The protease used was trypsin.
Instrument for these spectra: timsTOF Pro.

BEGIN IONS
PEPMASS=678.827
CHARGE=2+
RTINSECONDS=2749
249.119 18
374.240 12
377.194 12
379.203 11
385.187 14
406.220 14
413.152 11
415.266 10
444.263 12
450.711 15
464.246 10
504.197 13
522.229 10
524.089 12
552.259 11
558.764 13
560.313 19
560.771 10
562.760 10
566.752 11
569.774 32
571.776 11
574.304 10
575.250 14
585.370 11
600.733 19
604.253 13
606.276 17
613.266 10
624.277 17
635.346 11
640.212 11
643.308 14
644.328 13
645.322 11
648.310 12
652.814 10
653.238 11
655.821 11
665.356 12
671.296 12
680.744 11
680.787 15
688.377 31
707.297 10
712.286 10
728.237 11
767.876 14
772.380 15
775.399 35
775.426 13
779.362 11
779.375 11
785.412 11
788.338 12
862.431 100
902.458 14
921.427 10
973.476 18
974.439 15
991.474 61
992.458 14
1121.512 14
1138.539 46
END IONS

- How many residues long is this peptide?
  Its length is 11 residues.

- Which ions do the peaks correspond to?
  374.240	y3 +NIK
560.313	y4 +W
688.377	y5 +Q
775.399	y6 +S
862.431	y7 +S
991.474	y8 +E
1138.539	y9 +F
569.774	y9²⁺
643.308	y10²⁺ +F
379.203	y6-H2O²⁺
974.439	y8-NH3
1121.512	y9-NH3
560.771	y9-H2O²⁺

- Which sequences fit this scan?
  AFFESSQWNIK
Certainty: confident

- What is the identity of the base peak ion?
  m/z 862.431 corresponds to y7, i.e. the last 7 residues (SSQWNIK), charge 1+.

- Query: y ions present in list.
  y3, y4, y5, y6, y7, y8, y9 and y10.

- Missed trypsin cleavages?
  Missed cleavages: none.

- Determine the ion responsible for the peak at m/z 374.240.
  For m/z 374.240, the assignment is y3: the last 3 residues (NIK), charge 1+.